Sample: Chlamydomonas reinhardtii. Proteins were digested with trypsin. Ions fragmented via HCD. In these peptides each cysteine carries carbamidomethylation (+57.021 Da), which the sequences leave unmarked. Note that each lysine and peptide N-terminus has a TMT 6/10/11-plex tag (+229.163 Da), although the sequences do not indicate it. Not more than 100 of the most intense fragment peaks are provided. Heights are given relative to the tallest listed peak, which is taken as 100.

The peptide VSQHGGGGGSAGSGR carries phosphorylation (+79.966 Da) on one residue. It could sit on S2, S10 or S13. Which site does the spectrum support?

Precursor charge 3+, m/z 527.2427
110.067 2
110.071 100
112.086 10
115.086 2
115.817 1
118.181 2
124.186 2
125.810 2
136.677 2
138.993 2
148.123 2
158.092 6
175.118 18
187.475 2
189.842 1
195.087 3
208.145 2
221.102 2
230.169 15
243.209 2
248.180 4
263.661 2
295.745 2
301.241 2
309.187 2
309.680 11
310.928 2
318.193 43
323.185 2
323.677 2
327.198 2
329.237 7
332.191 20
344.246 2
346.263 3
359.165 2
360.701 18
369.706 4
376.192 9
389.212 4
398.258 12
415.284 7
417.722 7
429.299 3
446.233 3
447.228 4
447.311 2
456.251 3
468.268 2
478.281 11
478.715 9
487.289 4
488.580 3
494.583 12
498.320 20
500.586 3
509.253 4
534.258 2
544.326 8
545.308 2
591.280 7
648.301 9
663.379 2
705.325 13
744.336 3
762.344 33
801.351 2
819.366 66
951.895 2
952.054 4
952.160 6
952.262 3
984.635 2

site: S2 | peptide: VS(+79.97)QHGGGGGSAGSGR. The site that agrees with y(9) at 705.325, y(10) at 762.344 and y(11) at 819.366 is S2 and not S10. A modification at S2 accounts for y(9) at 705.325, y(10) at 762.344 and y(11) at 819.366, whereas one at S13 does not.

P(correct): 99%
Assignments: 110.071 imm(H); 112.086 imm(R-NH3); 158.092 y(1)-NH3; 175.118 y(1); 195.087 int(HG); 230.169 intact tag; 301.241 a(1); 329.237 b(1); 332.191 b(4)-H3PO4²⁺; 359.165 y(4)-NH3; 360.701 b(5)-H3PO4²⁺; 376.192 y(4); 389.212 b(6)-H3PO4²⁺; 398.258 b(2)-H3PO4; 417.722 b(7)-H3PO4²⁺; 446.233 b(8)-H3PO4²⁺; 447.228 y(5); 478.715 y(12)²⁺; 494.583 prec-H3PO4³⁺; 534.258 y(6); 591.280 y(7); 648.301 y(8); 663.379 b(4)-H3PO4; 705.325 y(9); 762.344 y(10); 801.351 b(5)-NH3; 819.366 y(11)